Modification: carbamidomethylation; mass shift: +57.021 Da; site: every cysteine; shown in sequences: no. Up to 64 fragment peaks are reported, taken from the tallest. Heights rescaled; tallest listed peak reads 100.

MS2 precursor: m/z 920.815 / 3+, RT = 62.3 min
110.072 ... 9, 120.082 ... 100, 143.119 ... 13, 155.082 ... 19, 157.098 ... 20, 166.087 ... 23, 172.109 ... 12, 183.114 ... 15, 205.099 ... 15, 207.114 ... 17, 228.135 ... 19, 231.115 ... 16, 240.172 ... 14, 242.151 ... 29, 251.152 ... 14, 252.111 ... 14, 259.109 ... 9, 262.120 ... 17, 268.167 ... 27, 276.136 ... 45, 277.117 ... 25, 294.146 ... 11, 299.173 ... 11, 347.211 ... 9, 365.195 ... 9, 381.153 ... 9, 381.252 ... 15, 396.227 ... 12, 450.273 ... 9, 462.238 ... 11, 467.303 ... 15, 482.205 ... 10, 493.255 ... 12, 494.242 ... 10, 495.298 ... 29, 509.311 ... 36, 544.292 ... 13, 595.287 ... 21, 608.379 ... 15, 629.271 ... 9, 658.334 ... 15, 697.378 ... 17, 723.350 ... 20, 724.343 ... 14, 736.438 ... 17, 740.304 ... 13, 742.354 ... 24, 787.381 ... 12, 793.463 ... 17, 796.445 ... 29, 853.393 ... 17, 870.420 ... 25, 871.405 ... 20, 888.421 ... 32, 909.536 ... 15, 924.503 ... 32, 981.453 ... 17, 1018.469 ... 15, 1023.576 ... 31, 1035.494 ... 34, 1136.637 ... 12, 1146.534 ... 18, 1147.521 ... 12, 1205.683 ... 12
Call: VGAPGILQGMVLSFGGLQFTENHLQF - confident
PTMs: none
Chemical formula: C127H194N32O35S
Share of listed intensity explained: 70%
Bonds covered: 15 of 25
Taxon: Homo sapiens
Precursor neutral mass: 2759.423 Da
Residues the ladder does not order: V1-G2, P4-I6, L12-Q18, H23-L24
What each peak is:
120.082  immonium F
276.136  y2-H2O
509.311  int PGILQ
1035.494  y8
888.421  y7
924.503  b10
1023.576  b11
495.298  b6
242.151  int LQ
268.167  int PGI
277.117  y2-NH3
870.420  y7-H2O
166.087  y1
157.098  b2
871.405  y7-NH3
228.135  b3
155.082  int PG
1146.534  y9-NH3
262.120  int FGG
736.438  b8
793.463  b9
381.252  int PGIL
1018.469  y8-NH3
608.379  b7
467.303  a6
658.334  y5
205.099  int FG
251.152  int HL
252.111  int NH
544.292  y4
787.381  y6
1205.683  b13-H2O
493.255  int NHLQ
294.146  y2
299.173  int LQG
482.205  int TENH
381.153  int ENH
110.072  immonium H
365.195  int NHL

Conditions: Sample species: Homo sapiens. MS/MS fragmentation: HCD.